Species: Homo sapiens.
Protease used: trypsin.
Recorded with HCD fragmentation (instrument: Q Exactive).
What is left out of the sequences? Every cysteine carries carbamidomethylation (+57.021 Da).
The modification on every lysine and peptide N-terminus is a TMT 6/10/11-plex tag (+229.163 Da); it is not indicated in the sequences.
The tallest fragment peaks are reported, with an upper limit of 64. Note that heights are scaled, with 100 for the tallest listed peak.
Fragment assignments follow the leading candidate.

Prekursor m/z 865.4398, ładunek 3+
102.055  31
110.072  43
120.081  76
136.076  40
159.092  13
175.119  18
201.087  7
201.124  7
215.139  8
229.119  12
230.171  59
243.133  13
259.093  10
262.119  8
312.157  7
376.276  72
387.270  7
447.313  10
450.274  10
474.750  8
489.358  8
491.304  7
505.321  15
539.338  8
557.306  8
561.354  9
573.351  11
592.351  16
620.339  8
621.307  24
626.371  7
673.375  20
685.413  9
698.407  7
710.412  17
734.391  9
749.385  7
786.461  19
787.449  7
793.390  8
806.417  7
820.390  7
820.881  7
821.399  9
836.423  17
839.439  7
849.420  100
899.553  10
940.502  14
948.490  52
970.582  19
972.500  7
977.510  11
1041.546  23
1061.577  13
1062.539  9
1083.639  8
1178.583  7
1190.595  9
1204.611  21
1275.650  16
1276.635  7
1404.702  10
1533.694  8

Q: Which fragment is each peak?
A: 102.055 [E immonium] | 110.072 [H immonium] | 120.081 [F immonium] | 136.076 [Y immonium] | 159.092 [W immonium] | 175.119 [y1] | 201.087 [int EA] | 201.124 [int LD-CO] | 215.139 [int EL-CO] | 229.119 [int LD] | 230.171 [whole tag] | 243.133 [int EL] | 259.093 [int EE] | 387.270 [y3] | 573.351 [y4] | 621.307 [b3] | 710.412 [y5] | 734.391 [b4] | 849.420 [b5] | 940.502 [y7] | 948.490 [b6] | 1041.546 [y8] | 1061.577 [b7] | 1204.611 [y9] | 1275.650 [y10] | 1404.702 [y11]

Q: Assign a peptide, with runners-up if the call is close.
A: DFELDVLEEAYTTEHWLVR
ID confidence: almost certain, 99%
Apparently also in the isolation window: SLQDIIAILGM[+15.9949]DELSEEDK (3+, m/z 865.13): 376.276 [y1] | 491.304 [y2] | 673.375 [b4] | 749.385 [y4] | 786.461 [b5] | 836.423 [y5] | 970.582 [b7]